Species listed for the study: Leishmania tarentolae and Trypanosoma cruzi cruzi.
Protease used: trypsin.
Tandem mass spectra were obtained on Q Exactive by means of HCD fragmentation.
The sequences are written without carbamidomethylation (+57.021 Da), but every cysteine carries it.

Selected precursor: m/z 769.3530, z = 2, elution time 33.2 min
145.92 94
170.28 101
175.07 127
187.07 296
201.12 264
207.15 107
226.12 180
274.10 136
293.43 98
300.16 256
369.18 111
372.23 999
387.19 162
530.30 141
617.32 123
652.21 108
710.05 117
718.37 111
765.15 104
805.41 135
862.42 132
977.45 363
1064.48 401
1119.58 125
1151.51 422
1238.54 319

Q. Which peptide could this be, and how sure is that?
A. ADLSSSN(+0.98)GSTSSAPQK, 99%

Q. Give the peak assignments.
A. 175.07 SS internal, 187.07 b2, 201.12 LS internal, 226.12 PQ internal, 300.16 b3, 369.18 b4-H2O, 372.23 y3, 387.19 b4, 530.30 y5, 617.32 y6, 718.37 y7, 805.41 y8, 862.42 y9, 977.45 y10, 1064.48 y11, 1151.51 y12, 1238.54 y13

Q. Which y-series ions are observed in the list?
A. y3, y5, y6, y7, y8, y9, y10, y11, y12 and y13.

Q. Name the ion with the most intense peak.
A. The annotation at m/z 372.23 is y3, which stands for the last 3 residues (PQK), charge 1+.

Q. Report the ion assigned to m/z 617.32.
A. Assignment for m/z 617.32: y6, i.e. the last 6 residues (SSAPQK), charge 1+.

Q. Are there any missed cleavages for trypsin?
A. No.